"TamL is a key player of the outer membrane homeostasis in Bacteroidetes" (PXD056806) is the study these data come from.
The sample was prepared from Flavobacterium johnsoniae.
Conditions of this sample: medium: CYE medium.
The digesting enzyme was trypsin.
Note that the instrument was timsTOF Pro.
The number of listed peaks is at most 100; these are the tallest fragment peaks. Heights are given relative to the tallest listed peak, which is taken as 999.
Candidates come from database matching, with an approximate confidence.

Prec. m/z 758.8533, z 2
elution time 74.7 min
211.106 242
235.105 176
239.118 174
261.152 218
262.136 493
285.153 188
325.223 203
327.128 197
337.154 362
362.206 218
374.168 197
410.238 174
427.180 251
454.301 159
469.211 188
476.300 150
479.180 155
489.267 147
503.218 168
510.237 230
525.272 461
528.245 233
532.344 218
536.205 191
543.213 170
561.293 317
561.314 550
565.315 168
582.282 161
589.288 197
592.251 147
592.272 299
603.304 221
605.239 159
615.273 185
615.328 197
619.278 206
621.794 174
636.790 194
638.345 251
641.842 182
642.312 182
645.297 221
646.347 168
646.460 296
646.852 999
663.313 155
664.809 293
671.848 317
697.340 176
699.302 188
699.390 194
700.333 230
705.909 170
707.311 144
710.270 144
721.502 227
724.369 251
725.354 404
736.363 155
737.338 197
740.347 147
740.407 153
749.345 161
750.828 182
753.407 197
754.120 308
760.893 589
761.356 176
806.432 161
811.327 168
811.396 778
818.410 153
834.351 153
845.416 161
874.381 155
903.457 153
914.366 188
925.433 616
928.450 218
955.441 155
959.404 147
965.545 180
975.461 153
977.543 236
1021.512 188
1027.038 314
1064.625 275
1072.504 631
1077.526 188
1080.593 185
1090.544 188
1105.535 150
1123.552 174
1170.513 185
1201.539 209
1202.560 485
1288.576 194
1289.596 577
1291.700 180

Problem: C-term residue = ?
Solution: K (lysine).

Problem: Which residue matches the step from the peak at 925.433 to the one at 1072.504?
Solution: A residue mass of 147.068, that of phenylalanine (F), matches the observed gap of 147.071.

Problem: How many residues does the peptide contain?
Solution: Its length is 12 residues.

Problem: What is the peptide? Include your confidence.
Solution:
- DLSEFNSYWLDK 0.99

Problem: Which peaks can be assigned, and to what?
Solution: 262.136 [y2+], 561.293 [y4+], 724.369 [y5+], 811.396 [y6+], 925.433 [y7+], 1072.504 [y8+], 1201.539 [y9+], 1288.576 [y10+], 592.251 [b5+], 528.245 [y8-NH3++], 592.272 [y9-H2O++], 211.106 [b2-H2O+], 427.180 [b4-H2O+]

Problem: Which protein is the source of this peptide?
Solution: Nucleotidyl transferase (Fjoh_0349, A5FN27), residues 117 to 128.

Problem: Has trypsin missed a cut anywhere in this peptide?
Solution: None present.